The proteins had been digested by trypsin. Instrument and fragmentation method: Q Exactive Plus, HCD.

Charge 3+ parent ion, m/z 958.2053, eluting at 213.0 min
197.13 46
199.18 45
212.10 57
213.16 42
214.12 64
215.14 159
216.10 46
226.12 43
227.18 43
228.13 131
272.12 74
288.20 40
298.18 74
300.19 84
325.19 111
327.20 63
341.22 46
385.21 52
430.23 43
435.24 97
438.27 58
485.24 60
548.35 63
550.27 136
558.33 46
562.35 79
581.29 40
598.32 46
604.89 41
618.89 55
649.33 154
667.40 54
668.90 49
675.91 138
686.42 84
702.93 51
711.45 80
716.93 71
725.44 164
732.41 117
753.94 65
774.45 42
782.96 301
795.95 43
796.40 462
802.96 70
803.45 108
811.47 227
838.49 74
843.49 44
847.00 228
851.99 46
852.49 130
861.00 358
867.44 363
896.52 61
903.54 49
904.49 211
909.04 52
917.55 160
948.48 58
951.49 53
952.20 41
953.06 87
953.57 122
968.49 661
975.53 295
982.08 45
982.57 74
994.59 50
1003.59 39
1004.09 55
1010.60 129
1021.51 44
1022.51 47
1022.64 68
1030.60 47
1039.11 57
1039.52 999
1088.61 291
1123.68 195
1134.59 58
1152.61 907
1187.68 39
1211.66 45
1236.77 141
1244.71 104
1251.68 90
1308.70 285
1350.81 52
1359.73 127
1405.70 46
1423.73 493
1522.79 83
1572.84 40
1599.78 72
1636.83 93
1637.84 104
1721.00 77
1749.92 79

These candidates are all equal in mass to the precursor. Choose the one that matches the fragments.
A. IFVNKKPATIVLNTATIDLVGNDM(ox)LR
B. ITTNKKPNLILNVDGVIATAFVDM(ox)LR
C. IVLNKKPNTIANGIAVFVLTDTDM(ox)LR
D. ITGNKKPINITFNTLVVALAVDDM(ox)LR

Option B, ITTNKKPNLILNVDGVIATAFVDM(ox)LR. Matches (b and y ions) = 4 for A, 35 for B, 4 for C and 5 for D.

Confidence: 99%
Peak annotations:
197.13,b2-H2O
199.18,internal LI-CO
212.10,internal PN
213.16,internal VI
214.12,internal NV
215.14,b2
216.10,internal TN
227.18,internal LI
228.13,internal NL
272.12,internal VDG
288.20,y2
298.18,b3-H2O
325.19,internal PNL
327.20,internal LNV
341.22,internal NLI
385.21,internal DGVI
430.23,b4
435.24,y3
438.27,internal PNLI
550.27,y4
558.33,b5
562.35,b10++
618.89,b11++
649.33,y5
667.40,b12-NH3++
675.91,b12++
686.42,b6
716.93,b13-NH3++
725.44,b13++
732.41,y6-CH4SO
774.45,b14-NH3++
782.96,b14++
796.40,y6
802.96,b15-NH3++
803.45,y7-CH4SO
811.47,b15++
851.99,b16-H2O++
852.49,b16-NH3++
861.00,b16++
867.44,y7
904.49,y8-CH4SO
909.04,b17-NH3++
917.55,b17++
952.20,prec-H2O+++
953.06,b18++
953.57,b18++ 13C
968.49,y8
975.53,y9-CH4SO
994.59,b19-H2O++
1003.59,b19++
1004.09,b19++ 13C
1010.60,b9
1021.51,y9-H2O
1022.51,y9-NH3
1030.60,b20-NH3++
1039.11,b20++
1039.52,y9
1088.61,y10-CH4SO
1123.68,b10
1134.59,y10-H2O
1152.61,y10
1187.68,y11-CH4SO
1236.77,b11
1244.71,y12-CH4SO
1251.68,y11
1308.70,y12
1350.81,b12
1359.73,y13-CH4SO
1423.73,y13
1522.79,y14
1572.84,y15-CH4SO
1636.83,y15
1637.84,y15 13C
1721.00,b16
1749.92,y16